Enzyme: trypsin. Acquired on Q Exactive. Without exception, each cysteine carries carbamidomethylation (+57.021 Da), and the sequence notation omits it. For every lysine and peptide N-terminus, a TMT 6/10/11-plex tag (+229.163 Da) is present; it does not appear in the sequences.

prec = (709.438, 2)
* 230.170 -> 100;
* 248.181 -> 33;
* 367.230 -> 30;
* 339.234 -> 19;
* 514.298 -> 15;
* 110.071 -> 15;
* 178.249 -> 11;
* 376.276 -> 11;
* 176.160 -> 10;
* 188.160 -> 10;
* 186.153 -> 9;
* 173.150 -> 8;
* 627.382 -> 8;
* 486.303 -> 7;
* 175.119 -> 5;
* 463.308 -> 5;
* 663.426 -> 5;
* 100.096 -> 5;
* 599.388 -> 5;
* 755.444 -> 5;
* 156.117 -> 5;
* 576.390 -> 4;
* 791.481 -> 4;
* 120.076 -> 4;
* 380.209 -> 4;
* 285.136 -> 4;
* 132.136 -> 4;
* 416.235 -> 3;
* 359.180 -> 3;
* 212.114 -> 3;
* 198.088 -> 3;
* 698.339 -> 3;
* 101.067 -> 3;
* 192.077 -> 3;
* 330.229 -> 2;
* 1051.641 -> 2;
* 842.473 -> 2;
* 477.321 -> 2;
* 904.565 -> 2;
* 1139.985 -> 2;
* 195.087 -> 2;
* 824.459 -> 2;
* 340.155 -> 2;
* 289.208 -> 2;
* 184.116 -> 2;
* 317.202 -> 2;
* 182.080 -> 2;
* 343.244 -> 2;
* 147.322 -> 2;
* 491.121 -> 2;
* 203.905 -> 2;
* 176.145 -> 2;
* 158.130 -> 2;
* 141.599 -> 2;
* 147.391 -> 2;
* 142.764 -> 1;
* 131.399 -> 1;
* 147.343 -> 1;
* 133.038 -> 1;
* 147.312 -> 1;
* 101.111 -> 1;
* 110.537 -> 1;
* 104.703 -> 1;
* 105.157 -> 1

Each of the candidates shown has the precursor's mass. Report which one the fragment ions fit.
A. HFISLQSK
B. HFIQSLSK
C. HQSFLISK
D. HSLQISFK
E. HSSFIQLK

B: HFIQSLSK.

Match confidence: 0.90
Identified fragments: 376.276 y1 +K; 463.308 y2 +S; 576.390 y3 +L; 663.426 y4 +S; 791.481 y5 +Q; 904.565 y6 +I; 1051.641 y7 +F; 367.230 b1 +H; 514.298 b2 +F; 627.382 b3 +I; 755.444 b4 +Q; 842.473 b5 +S; 824.459 b5-H2O; 339.234 a1; 486.303 a2; 599.388 a3; 110.071 H immonium; 230.170 intact tag